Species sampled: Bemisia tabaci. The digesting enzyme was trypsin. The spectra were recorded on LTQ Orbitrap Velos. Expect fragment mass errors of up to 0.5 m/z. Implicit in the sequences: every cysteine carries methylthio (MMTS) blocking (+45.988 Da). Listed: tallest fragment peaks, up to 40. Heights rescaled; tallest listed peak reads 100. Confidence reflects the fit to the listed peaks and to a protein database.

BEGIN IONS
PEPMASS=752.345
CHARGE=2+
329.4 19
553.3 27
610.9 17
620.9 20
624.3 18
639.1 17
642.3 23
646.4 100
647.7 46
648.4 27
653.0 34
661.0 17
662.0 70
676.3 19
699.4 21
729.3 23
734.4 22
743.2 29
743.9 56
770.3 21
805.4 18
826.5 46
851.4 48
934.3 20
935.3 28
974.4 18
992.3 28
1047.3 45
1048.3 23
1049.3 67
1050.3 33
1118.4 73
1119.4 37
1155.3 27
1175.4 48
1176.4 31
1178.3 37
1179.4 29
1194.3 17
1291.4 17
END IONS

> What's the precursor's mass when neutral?
The calculation (m/z − 1.00728) × 2 returns 1502.675 Da.

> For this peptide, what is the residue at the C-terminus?
Lysine, written K.

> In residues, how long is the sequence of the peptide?
A total of 14 residues.

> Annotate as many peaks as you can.
624.3: y5-H2O
642.3: y5
646.4: y12^2+
729.3: y6
743.2: p-H2O^2+
935.3: y8
974.4: y9-H2O
992.3: y9
1049.3: y10
1050.3: y10 M+1
1178.3: y11
1179.4: y11 M+1
1194.3: b12
1291.4: y12

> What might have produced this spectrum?
* VIIEGGGCSGFQYK | good